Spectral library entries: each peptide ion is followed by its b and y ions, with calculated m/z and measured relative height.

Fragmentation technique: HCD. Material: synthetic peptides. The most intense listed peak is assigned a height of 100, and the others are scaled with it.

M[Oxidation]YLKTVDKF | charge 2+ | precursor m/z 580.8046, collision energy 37
166.086 49 (y(1))
294.181 63 (y(2))
311.106 83 (b(2))
327.170 2 (b(5)²⁺)
409.208 39 (y(3))
424.190 100 (b(3))
425.755 4 (y(7)²⁺)
498.265 9 (b(8)²⁺)
508.277 19 (y(4))
552.285 8 (b(4))
609.324 40 (y(5))
653.333 22 (b(5))
737.419 49 (y(6))
752.401 7 (b(6))
850.503 39 (y(7))
867.428 20 (b(7))
995.523 4 (b(8))
1013.567 9 (y(8))

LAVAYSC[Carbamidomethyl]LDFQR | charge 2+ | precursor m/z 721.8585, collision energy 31
175.119 9 (y(1))
185.128 61 (b(2))
284.197 39 (b(3))
303.178 7 (y(2))
355.234 13 (b(4))
419.697 2 (y(6)²⁺)
450.246 26 (y(3))
463.213 2 (y(7)²⁺)
518.297 3 (b(5))
544.745 6 (y(8)²⁺)
565.273 17 (y(4))
629.798 2 (y(10)²⁺)
678.357 15 (y(5))
838.388 33 (y(6))
925.420 100 (y(7))
1088.483 91 (y(8))
1159.520 84 (y(9))
1258.589 21 (y(10))
1329.626 6 (y(11))

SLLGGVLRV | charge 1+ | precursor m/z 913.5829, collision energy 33
201.123 42 (b(2))
274.187 21 (y(2))
314.207 23 (b(3))
371.229 7 (b(4))
387.271 22 (y(3))
428.250 71 (b(5))
486.340 6 (y(4))
527.319 79 (b(6))
543.361 11 (y(5))
600.383 18 (y(6))
640.403 21 (b(7))
713.467 15 (y(7))
796.504 100 (b(8))
826.551 6 (y(8))

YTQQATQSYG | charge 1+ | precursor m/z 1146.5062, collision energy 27
265.118 8 (b(2))
326.135 5 (y(3))
393.177 27 (b(3))
454.193 11 (y(4))
521.235 62 (b(4))
555.241 13 (y(5))
592.273 100 (b(5))
626.278 14 (y(6))
693.320 48 (b(6))
754.337 17 (y(7))
821.379 43 (b(7))
882.395 10 (y(8))
908.411 42 (b(8))
1071.474 11 (b(9))

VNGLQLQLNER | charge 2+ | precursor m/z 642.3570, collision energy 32
175.119 16 (y(1))
214.119 28 (b(2))
271.140 59 (b(3))
304.162 8 (y(2))
384.224 8 (b(4))
418.204 26 (y(3))
450.749 3 (y(7)²⁺)
512.283 4 (b(5))
531.289 38 (y(4))
592.823 1 (y(10)²⁺)
625.367 4 (b(6))
659.347 65 (y(5))
772.431 89 (y(6))
900.490 100 (y(7))
1013.574 13 (y(8))
1070.595 50 (y(9))
1184.638 7 (y(10))

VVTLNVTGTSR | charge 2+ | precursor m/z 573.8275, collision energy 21
175.119 2 (y(1))
199.144 60 (b(2))
262.151 4 (y(2))
300.192 24 (b(3))
363.199 3 (y(3))
367.693 2 (y(7)²⁺)
413.276 11 (b(4))
420.220 23 (y(4))
424.235 2 (y(8)²⁺)
474.759 61 (y(9)²⁺)
521.268 59 (y(5))
524.293 10 (y(10)²⁺)
527.319 13 (b(5))
620.336 24 (y(6))
626.387 17 (b(6))
727.435 6 (b(7))
734.379 63 (y(7))
784.456 1 (b(8))
847.463 23 (y(8))
885.504 1 (b(9))
948.511 100 (y(9))
1047.579 3 (y(10))

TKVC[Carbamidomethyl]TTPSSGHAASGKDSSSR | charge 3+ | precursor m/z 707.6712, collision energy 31
230.150 56 (b(2))
329.218 36 (b(3))
436.215 24 (y(4))
483.236 6 (y(10)²⁺)
489.249 5 (b(4))
551.242 8 (y(5))
551.765 8 (y(11)²⁺)
578.774 12 (b(11)²⁺)
580.276 6 (y(12)²⁺)
614.293 17 (b(12)²⁺)
623.792 6 (y(13)²⁺)
649.812 7 (b(13)²⁺)
667.308 8 (y(14)²⁺)
679.337 4 (y(6))
691.344 6 (b(6))
693.328 5 (b(14)²⁺)
715.835 86 (y(15)²⁺)
736.358 14 (y(7))
766.358 30 (y(16)²⁺)
785.886 7 (b(16)²⁺)
816.882 37 (y(17)²⁺)
823.390 21 (y(8))
843.399 5 (b(17)²⁺)
894.428 33 (y(9))
896.898 98 (y(18)²⁺)
946.432 100 (y(19)²⁺)
965.465 31 (y(10))
1019.483 6 (b(10))
1102.524 7 (y(11))
1159.545 7 (y(12))
1333.609 4 (y(14))
1430.662 17 (y(15))

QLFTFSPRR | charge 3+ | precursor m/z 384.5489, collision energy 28
175.119 7 (y(1))
214.640 2 (y(3)²⁺)
242.150 1 (b(2))
258.156 6 (y(4)²⁺)
331.690 23 (y(5)²⁺)
382.214 71 (y(6)²⁺)
428.273 3 (y(3))
455.748 100 (y(7)²⁺)
489.264 1 (b(8)²⁺)
512.290 11 (y(8)²⁺)
515.305 3 (y(4))
662.373 2 (y(5))

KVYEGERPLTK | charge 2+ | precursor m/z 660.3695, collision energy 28
147.113 4 (y(1))
228.171 10 (b(2))
248.160 3 (y(2))
391.234 4 (b(3))
458.297 6 (y(4))
520.277 3 (b(4))
536.793 2 (b(9)²⁺)
546.788 20 (y(9)²⁺)
587.317 10 (b(10)²⁺)
596.322 35 (y(10)²⁺)
614.398 6 (y(5))
706.341 4 (b(6))
743.441 4 (y(6))
800.462 24 (y(7))
862.442 6 (b(7))
929.505 24 (y(8))
1072.579 6 (b(9))
1092.568 100 (y(9))
1173.626 6 (b(10))
1191.637 32 (y(10))

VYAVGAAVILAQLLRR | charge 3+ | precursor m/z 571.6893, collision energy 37
175.119 12 (y(1))
263.139 24 (b(2))
334.176 13 (b(3))
435.288 1 (y(7)²⁺)
491.830 3 (y(8)²⁺)
541.364 3 (y(9)²⁺)
576.882 6 (y(10)²⁺)
612.401 5 (y(11)²⁺)
640.912 54 (y(12)²⁺)
685.447 1 (y(5))
690.446 37 (y(13)²⁺)
725.964 100 (y(14)²⁺)
756.484 4 (y(6))
807.496 25 (y(15)²⁺)
869.568 4 (y(7))
982.652 4 (y(8))
1081.720 2 (y(9))
1152.758 1 (y(10))
1280.816 2 (y(12))

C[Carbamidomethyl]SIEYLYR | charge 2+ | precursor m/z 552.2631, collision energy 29
175.119 10 (y(1))
248.070 43 (b(2))
338.182 18 (y(2))
361.154 15 (b(3))
451.266 20 (y(3))
490.197 5 (b(4))
614.330 59 (y(4))
743.372 100 (y(5))
856.456 79 (y(6))
943.488 33 (y(7))